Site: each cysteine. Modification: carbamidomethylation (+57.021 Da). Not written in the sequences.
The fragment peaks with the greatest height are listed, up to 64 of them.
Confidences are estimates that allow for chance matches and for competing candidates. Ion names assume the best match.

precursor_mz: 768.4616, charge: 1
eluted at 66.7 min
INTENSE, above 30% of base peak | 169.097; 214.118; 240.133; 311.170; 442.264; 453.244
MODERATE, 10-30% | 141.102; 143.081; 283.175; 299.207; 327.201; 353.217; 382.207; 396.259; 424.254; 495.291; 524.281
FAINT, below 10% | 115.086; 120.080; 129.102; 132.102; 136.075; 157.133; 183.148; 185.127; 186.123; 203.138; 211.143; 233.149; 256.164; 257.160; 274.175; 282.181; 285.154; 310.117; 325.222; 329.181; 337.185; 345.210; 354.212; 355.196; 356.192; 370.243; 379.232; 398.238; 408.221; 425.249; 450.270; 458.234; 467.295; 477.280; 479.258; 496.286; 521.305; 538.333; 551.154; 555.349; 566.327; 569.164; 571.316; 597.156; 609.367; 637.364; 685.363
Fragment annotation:
a2: 115.086
y1: 132.102
b2: 143.081
y2-H2O: 185.127
a3: 186.123
y2: 203.138
b3: 214.118
internal-PAA: 240.133
y3-H2O: 256.164
y3: 274.175
internal-ALP: 282.181
a4: 299.207
internal-PAAA: 311.170
b4: 327.201
y4: 345.210
internal-AALP: 353.217
a5: 396.259
b5: 424.254
y5: 442.264
a6: 467.295
b6-H2O: 477.280
b6: 495.291
a7: 538.333
y6: 555.349
b7: 566.327
a8: 609.367
b8: 637.364
Possible identities:
- AAALPAAAL [98%]
Modifications: none; Error: +0.2 ppm; Intensity explained: 70%; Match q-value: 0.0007; Source protein: Antigen peptide transporter 1 (TAP1, Q03518); Position in protein: 145-153

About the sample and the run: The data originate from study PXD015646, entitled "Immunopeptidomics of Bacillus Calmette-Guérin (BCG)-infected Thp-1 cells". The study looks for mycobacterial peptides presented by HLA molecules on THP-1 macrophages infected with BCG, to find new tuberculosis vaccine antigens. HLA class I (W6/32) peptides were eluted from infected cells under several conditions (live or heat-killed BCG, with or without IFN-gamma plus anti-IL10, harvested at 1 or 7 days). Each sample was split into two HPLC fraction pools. The peptides were measured without protease digestion. The spectra were recorded on Orbitrap Fusion Lumos.